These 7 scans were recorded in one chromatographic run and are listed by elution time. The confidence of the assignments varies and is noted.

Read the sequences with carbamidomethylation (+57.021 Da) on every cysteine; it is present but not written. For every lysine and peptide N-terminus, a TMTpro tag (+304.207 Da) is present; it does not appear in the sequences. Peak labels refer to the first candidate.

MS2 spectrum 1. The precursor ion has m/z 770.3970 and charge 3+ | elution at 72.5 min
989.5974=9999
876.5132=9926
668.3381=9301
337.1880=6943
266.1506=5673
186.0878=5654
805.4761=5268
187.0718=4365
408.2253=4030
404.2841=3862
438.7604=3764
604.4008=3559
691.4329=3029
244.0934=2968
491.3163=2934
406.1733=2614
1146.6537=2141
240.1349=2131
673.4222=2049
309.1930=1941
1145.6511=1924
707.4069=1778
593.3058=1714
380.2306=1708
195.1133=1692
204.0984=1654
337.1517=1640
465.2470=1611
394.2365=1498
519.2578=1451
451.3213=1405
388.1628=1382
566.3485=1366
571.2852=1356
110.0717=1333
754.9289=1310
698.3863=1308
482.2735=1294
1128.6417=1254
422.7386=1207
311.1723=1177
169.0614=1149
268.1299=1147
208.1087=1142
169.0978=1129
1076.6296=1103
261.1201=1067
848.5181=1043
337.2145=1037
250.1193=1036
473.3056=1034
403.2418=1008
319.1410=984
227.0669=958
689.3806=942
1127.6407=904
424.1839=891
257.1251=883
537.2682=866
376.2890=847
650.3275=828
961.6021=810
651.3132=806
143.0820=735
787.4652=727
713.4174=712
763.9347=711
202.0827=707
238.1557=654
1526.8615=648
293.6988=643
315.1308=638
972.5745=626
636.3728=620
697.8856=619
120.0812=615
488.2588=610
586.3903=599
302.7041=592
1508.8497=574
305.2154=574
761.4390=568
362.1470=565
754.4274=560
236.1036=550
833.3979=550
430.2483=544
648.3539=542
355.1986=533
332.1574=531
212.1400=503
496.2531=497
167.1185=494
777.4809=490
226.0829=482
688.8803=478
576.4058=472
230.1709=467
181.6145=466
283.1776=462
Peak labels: 204.0984 [y2 +QG] | 261.1201 [y3 +G] | 332.1574 [y4 +A] | 571.2852 [y7 +PAA] | 668.3381 [y8 +P] | 404.2841 [b1 +V] | 491.3163 [b2 +S] | 604.4008 [b3 +L] | 691.4329 [b4 +S] | 805.4761 [b5 +N] | 876.5132 [b6 +A] | 989.5974 [b7 +L] | 1076.6296 [b8 +S] | 186.0878 [y2-H2O] | 187.0718 [y2-NH3] | 244.0934 [y3-NH3] | 315.1308 [y4-NH3] | 651.3132 [y8-NH3] | 473.3056 [b2-H2O] | 586.3903 [b3-H2O] | 673.4222 [b4-H2O] | 787.4652 [b5-H2O] | 972.5745 [b7-NH3] | 1145.6511 [b9-H3PO4] | 376.2890 [a1] | 576.4058 [a3] | 777.4809 [a5] | 848.5181 [a6] | 961.6021 [a7] | 143.0820 [internal AA] | 167.1185 [internal PP-CO] | 169.0978 [internal PA] | 195.1133 [internal PP] | 202.0827 [internal SN] | 240.1349 [internal PAA] | 257.1251 [internal AGQ] | 266.1506 [internal PPA] | 311.1723 [internal PAAA] | 337.1880 [internal PPAA] | 408.2253 [internal PPAAA] | 465.2470 [internal PPAAAG] | 496.2531 [internal PAAAGQ] | 305.2154 [whole tag] | 1146.6537 [b9-H3PO4 isotope]
First choice: VSLSNALSS(+79.97)PTSLPPAAAGQG 80% or VSLSNALSSPTS(+79.97)LPPAAAGQG 10% or VSLSNALSSPT(+79.97)SLPPAAAGQG 5%
Positional isomers that this scan does not fully resolve.
Observed mass: 2308.169 Da

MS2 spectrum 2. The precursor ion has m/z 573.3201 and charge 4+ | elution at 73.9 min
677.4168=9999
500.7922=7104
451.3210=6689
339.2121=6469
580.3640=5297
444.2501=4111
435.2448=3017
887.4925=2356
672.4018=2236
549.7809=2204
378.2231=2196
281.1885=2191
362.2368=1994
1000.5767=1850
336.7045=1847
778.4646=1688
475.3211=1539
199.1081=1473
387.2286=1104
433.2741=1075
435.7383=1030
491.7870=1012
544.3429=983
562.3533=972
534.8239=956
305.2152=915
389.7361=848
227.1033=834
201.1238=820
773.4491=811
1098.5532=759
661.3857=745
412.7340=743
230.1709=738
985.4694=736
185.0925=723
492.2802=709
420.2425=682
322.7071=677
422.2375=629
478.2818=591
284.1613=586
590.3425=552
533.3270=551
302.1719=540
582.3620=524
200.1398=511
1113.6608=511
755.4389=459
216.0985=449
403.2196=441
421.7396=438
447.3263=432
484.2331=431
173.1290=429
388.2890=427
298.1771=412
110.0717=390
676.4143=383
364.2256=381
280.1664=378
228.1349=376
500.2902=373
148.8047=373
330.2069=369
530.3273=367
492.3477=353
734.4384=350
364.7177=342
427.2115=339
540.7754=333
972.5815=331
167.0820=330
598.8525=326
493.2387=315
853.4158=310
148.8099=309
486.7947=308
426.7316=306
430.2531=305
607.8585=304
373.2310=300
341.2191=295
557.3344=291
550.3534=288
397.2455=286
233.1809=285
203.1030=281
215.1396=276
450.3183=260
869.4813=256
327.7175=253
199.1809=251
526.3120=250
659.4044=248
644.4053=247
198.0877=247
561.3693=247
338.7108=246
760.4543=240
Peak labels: 451.3210 [y1 +K] | 580.3640 [y2 +E] | 677.4168 [y3 +P] | 339.2121 [y3++] | 778.4646 [y4 +T] | 389.7361 [y4++] | 362.2368 [b1 +G] | 475.3211 [b2 +I] | 985.4694 [b6] | 1098.5532 [b7 +L] | 562.3533 [y2-H2O] | 659.4044 [y3-H2O] | 330.2069 [y3-H2O++] | 760.4543 [y4-H2O] | 544.3429 [b3-H3PO4] | 672.4018 [b4-H3PO4] | 773.4491 [b5-H3PO4] | 853.4158 [b5-H2O] | 887.4925 [b6-H3PO4] | 1000.5767 [b7-H3PO4] | 1113.6608 [b8-H3PO4] | 447.3263 [a2] | 173.1290 [internal TV-CO] | 185.0925 [internal TT-H2O] | 198.0877 [internal TN-H2O] | 199.1081 [internal TP] | 200.1398 [internal NL-CO] | 201.1238 [internal TV] | 203.1030 [internal TT] | 215.1396 [internal IT] | 216.0985 [internal TN] | 227.1033 [internal PE] | 228.1349 [internal NL] | 280.1664 [internal VTP-H2O] | 284.1613 [internal TTV-H2O] | 298.1771 [internal VTP] | 302.1719 [internal TTV] | 341.2191 [internal NLI] | 403.2196 [internal TTVT] | 305.2152 [whole tag]
First choice: GIS(+79.97)QTNLITTVTPEK 98%
Modifications: phosphorylation on S3
Molecular formula: C85[13C]14H171N20[15N]4O34P
Observed mass: 2289.251 Da

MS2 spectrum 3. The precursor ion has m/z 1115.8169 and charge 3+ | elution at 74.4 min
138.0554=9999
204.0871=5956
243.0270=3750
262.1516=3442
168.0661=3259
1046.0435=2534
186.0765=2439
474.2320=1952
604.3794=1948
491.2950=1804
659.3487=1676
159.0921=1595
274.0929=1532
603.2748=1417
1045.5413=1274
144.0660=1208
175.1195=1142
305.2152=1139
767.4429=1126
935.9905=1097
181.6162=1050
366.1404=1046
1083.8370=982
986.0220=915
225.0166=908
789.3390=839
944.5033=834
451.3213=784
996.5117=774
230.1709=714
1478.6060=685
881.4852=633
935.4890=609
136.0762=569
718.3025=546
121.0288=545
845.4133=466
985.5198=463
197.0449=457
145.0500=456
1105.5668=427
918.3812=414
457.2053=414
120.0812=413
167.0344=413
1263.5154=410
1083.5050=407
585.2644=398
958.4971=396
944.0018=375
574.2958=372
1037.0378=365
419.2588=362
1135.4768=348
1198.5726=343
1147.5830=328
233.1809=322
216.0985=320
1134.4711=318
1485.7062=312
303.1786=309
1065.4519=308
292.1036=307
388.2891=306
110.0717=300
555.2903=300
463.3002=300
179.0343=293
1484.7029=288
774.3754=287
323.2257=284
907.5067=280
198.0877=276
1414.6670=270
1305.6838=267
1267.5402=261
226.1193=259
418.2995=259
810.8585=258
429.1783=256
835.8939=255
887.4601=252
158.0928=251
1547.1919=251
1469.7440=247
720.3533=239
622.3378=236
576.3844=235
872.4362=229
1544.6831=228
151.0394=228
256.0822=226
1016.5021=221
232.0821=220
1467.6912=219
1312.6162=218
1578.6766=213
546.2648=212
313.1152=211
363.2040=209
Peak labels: 175.1195 [y1 +R] | 262.1516 [y2 +S] | 474.2320 [y4 +PD] | 603.2748 [y5 +E] | 718.3025 [y6 +D] | 789.3390 [y7 +A] | 918.3812 [y8 +E] | 1065.4519 [y9 +F] | 491.2950 [b1 +W] | 604.3794 [b2 +I] | 767.4429 [b3 +Y] | 881.4852 [b4 +N] | 996.5117 [b5 +D] | 1198.5726 [b7 +SD] | 1312.6162 [b9 +GG] | 1484.7029 [b11 +TA] | 158.0928 [y1-NH3] | 457.2053 [y4-NH3] | 585.2644 [y5-H2O] | 1134.4711 [y10-H3PO4] | 1263.5154 [y11-H3PO4] | 1478.6060 [y13-H3PO4] | 463.3002 [a1] | 576.3844 [a2] | 198.0877 [internal GGT-H2O] | 216.0985 [internal GGT] | 120.0812 [immonium F] | 136.0762 [immonium Y] | 159.0921 [immonium W] | 305.2152 [whole tag] | 1135.4768 [y10-H3PO4 isotope] | 1485.7062 [b11 isotope]
First choice: WIYNDSDGGTAWVSQES(+79.97)FEADEPDSR 95% or WIYNDSDGGTAWVS(+79.97)QESFEADEPDSR 5%
Positional isomers that this scan does not fully resolve.
Modifications: phosphorylation on S17
Molecular formula: C136[13C]7H203N34[15N]2O55P
Observed mass: 3344.429 Da

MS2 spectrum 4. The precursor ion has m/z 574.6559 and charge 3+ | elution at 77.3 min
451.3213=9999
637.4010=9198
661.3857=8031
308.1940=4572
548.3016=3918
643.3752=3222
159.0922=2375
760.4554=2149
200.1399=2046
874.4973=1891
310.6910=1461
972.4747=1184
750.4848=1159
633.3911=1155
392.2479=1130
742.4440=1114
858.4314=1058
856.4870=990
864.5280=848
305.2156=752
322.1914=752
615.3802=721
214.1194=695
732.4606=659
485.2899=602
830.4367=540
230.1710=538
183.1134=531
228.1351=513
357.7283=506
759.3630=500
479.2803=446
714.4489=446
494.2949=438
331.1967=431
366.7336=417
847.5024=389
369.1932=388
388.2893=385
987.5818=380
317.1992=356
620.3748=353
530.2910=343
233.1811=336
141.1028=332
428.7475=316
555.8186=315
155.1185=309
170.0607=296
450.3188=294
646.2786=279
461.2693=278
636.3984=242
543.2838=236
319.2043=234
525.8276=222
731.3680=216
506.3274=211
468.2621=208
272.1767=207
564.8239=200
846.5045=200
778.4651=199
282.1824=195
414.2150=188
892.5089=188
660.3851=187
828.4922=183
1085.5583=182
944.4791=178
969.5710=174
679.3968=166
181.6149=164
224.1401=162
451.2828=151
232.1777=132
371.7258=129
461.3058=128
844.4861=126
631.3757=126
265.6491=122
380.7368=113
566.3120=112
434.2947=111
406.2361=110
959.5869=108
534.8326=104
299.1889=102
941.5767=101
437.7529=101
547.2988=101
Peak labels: 451.3213 [y1 +K] | 637.4010 [y2 +W] | 319.2043 [y2++] | 750.4848 [y3 +L] | 864.5280 [y4 +N] | 392.2479 [b1 +S] | 479.2803 [b2 +S] | 646.2786 [b3 +S(+79.97)] | 759.3630 [b4 +L] | 858.4314 [b5 +V] | 972.4747 [b6 +N] | 1085.5583 [b7 +L] | 434.2947 [y1-NH3] | 620.3748 [y2-NH3] | 310.6910 [y2-NH3++] | 847.5024 [y4-NH3] | 461.2693 [b2-H2O] | 548.3016 [b3-H3PO4] | 661.3857 [b4-H3PO4] | 760.4554 [b5-H3PO4] | 874.4973 [b6-H3PO4] | 987.5818 [b7-H3PO4] | 451.2828 [a2] | 731.3680 [a4] | 830.4367 [a5] | 944.4791 [a6] | 200.1399 [internal NL-CO] | 214.1194 [internal VN] | 228.1351 [internal NL] | 414.2150 [internal NLW] | 159.0922 [immonium W] | 305.2156 [whole tag]
First choice: SSS(+79.97)LVNLWK 95%
Modifications: phosphorylation on S3
Molecular formula: C63[13C]14H127N14[15N]4O23P
Observed mass: 1720.946 Da

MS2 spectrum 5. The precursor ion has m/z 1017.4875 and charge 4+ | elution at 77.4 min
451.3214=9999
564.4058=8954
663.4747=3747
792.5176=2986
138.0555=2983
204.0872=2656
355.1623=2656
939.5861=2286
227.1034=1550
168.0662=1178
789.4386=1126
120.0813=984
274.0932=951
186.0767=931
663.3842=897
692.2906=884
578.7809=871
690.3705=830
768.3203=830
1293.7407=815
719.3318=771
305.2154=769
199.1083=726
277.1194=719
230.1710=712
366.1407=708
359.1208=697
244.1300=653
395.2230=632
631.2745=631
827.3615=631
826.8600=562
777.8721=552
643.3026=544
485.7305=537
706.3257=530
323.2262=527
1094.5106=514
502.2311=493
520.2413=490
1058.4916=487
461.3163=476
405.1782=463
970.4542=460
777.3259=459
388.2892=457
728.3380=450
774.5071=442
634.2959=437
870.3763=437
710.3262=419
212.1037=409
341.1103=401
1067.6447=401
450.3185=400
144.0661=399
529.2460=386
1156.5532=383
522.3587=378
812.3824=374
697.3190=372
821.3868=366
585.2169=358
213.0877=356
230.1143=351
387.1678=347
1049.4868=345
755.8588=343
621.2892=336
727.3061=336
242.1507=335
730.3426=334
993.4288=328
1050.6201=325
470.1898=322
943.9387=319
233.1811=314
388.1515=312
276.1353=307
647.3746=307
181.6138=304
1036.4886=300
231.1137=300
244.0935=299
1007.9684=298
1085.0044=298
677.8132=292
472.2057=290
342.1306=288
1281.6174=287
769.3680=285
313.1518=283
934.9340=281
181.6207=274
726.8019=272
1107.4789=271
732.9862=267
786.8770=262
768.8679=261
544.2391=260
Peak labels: 451.3214 [y1 +K] | 564.4058 [y2 +I] | 663.4747 [y3 +V] | 792.5176 [y4 +E] | 939.5861 [y5 +F] | 1067.6447 [y6 +Q] | 1293.7407 [y8 +PE] | 647.3746 [y8++] | 461.3163 [b1 +R] | 692.2906 [b8++] | 774.5071 [y4-H2O] | 1050.6201 [y6-NH3] | 690.3705 [b3-H3PO4] | 789.4386 [b4-H3PO4] | 395.2230 [b4-H3PO4++] | 970.4542 [b5-H3PO4] | 485.7305 [b5-H3PO4++] | 529.2460 [b6-H3PO4++] | 1156.5532 [b7-H3PO4] | 578.7809 [b7-H3PO4++] | 643.3026 [b8-H3PO4++] | 726.8019 [b9-H2O++] | 777.3259 [b10-H2O++] | 786.8770 [b11-H3PO4++] | 826.8600 [b11-H2O++] | 1107.4789 [b17-H2O++] | 199.1083 [internal PE-CO] | 212.1037 [internal TQ-H2O] | 213.0877 [internal DP] | 227.1034 [internal PE] | 230.1143 [internal TQ] | 242.1507 [internal IQ] | 244.0935 [internal QD] | 276.1353 [internal QF] | 277.1194 [internal FE] | 342.1306 [internal DPE] | 355.1623 [internal PEQ] | 359.1208 [internal QDD] | 387.1678 [internal EQF-H2O] | 405.1782 [internal EQF] | 470.1898 [internal DPEQ] | 472.2057 [internal IQDD] | 502.2311 [internal PEQF] | 631.2745 [internal PEQFE] | 730.3426 [internal PEQFEV] | 120.0813 [immonium F] | 305.2154 [whole tag] | 727.3061 [b9-H2O++ isotope] | 827.3615 [b11-H2O++ isotope]
First choice: RCS(+79.97)VT(+79.97)SVESTVSSGTQTAIQDDPEQFEVIK 90% or RCS(+79.97)VTS(+79.97)VESTVSSGTQTAIQDDPEQFEVIK 5%
Positional isomers that this scan does not fully resolve.
Modifications: phosphorylation on S3 and phosphorylation on T5
Molecular formula: C153[13C]14H276N40[15N]4O66P2S
Observed mass: 4065.921 Da

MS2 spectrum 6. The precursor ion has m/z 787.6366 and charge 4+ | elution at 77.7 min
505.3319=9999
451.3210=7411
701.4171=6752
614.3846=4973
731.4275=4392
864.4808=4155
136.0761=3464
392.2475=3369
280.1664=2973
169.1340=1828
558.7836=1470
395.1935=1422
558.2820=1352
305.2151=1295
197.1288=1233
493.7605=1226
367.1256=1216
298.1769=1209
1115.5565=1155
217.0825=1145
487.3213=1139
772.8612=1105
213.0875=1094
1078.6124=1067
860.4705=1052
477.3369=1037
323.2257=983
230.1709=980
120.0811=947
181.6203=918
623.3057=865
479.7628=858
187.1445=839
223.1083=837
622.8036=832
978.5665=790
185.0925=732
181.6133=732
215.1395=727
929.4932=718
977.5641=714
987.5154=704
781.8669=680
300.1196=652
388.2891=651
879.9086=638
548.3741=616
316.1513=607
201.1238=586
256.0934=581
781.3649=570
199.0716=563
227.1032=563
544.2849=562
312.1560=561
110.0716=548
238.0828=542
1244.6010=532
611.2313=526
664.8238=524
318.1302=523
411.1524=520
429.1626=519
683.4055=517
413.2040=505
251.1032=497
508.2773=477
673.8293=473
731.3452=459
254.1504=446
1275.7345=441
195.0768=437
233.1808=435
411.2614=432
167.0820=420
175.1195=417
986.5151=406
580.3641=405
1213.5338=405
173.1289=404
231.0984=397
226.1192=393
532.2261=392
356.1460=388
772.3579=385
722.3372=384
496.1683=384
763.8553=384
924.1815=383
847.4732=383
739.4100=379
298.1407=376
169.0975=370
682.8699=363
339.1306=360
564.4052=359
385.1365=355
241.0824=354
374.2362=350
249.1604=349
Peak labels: 451.3210 [y1 +K] | 614.3846 [y2 +Y] | 701.4171 [y3 +S] | 864.4808 [y4 +Y] | 977.5641 [y5 +L] | 1078.6124 [y6 +T] | 392.2475 [b1 +S] | 505.3319 [b2 +L] | 731.4275 [b4 +PE] | 860.4705 [b5 +E] | 1213.5338 [b8 +S(+79.97)GE] | 683.4055 [y3-H2O] | 487.3213 [b2-H2O] | 929.4932 [b6-H3PO4] | 986.5151 [b7-H3PO4] | 1115.5565 [b8-H3PO4] | 1244.6010 [b9-H3PO4] | 477.3369 [a2] | 169.1340 [internal PV-CO] | 173.1289 [internal TV-CO] | 185.0925 [internal DP-CO] | 187.1445 [internal TL-CO] | 197.1288 [internal PV] | 199.0716 [internal TD-H2O] | 201.1238 [internal TV] | 213.0875 [internal DP] | 215.1395 [internal TL] | 217.0825 [internal TD] | 223.1083 [internal YS-CO] | 227.1032 [internal PE] | 231.0984 [internal ET] | 251.1032 [internal YS] | 280.1664 [internal PVT-H2O] | 298.1407 [internal DTV-H2O] | 298.1769 [internal PVT] | 300.1196 [internal TDT-H2O] | 312.1560 [internal VDP] | 316.1513 [internal DTV] | 318.1302 [internal TDT] | 356.1460 [internal PEE] | 411.2614 [internal PVTL] | 413.2040 [internal TVDP] | 136.0761 [immonium Y] | 305.2151 [whole tag] | 978.5665 [y5 isotope]
First choice: SLPEES(+79.97)GEETDTVDPVTLYSYK 99%
Modifications: phosphorylation on S6
Molecular formula: C123[13C]14H214N25[15N]4O52P
Observed mass: 3146.517 Da

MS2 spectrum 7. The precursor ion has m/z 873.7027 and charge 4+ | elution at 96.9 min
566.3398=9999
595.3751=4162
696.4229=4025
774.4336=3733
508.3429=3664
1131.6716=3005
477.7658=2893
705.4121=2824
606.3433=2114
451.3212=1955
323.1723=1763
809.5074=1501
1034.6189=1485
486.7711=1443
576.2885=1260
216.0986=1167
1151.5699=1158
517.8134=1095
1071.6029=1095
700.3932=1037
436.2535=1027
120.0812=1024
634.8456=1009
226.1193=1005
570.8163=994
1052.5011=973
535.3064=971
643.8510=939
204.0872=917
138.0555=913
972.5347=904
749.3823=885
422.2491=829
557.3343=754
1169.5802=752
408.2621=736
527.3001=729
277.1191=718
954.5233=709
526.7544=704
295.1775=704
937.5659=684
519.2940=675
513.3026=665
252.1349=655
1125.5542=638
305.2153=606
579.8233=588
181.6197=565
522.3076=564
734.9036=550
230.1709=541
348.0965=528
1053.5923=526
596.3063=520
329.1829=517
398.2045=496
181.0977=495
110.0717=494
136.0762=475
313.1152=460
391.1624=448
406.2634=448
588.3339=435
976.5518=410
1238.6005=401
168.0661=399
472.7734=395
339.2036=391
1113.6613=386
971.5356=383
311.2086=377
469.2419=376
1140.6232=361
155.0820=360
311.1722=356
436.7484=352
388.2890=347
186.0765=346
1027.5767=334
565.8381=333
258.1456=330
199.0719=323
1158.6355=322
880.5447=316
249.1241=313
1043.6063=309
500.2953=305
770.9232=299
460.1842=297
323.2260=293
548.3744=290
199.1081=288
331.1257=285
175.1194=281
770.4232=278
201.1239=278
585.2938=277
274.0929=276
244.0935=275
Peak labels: 451.3212 [y1 +K] | 508.3429 [y2 +G] | 595.3751 [y3 +S] | 696.4229 [y4 +T] | 809.5074 [y5 +L] | 880.5447 [y6 +A] | 937.5659 [y7 +G] | 1034.6189 [y8 +P] | 517.8134 [y8++] | 1131.6716 [y9 +P] | 566.3398 [y9++] | 406.2634 [b1 +T] | 535.3064 [b2 +E] | 606.3433 [b3 +A] | 705.4121 [b4 +V] | 1169.5802 [b8] | 1113.6613 [y9-H2O] | 557.3343 [y9-H2O++] | 588.3339 [b3-H2O] | 774.4336 [b5-H3PO4] | 972.5347 [b7-H3PO4] | 1052.5011 [b7-H2O] | 1071.6029 [b8-H3PO4] | 1151.5699 [b8-H2O] | 1158.6355 [b9-H3PO4] | 1238.6005 [b9-H2O] | 155.0820 [internal PG] | 181.0977 [internal PT-H2O] | 199.1081 [internal PT] | 201.1239 [internal TV] | 216.0986 [internal SQ] | 226.1193 [internal PGA] | 244.0935 [internal EN] | 249.1241 [internal FE-CO] | 252.1349 [internal PPG] | 258.1456 [internal SAV] | 277.1191 [internal FE] | 311.1722 [internal SQL-H2O] | 313.1152 [internal ENS-H2O] | 323.1723 [internal PPGA] | 329.1829 [internal SQL] | 331.1257 [internal ENS] | 339.2036 [internal PGAL] | 391.1624 [internal FEN] | 436.2535 [internal PPGAL] | 120.0812 [immonium F] | 305.2153 [whole tag]
First choice: TEAVS(+79.97)PTVSQLSAVFENSEPPGALTSGK 99%
Modifications: phosphorylation on S5
Molecular formula: C137[13C]14H246N33[15N]4O54P
Observed mass: 3490.782 Da

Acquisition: The sample was taken from Mus musculus. Sample details: strain: C57BL/6J; material: substantia nigra; extract: phosphopeptide enrichment (Fe-NTA); method: TMTpro multiplex, Orbitrap LC-MS/MS; mixed conditions: alpha-synuclein monomer or preformed fibril injection, normoxia (21% oxygen) or hypoxia (11% oxygen). Proteins were digested with trypsin. Ions fragmented via HCD.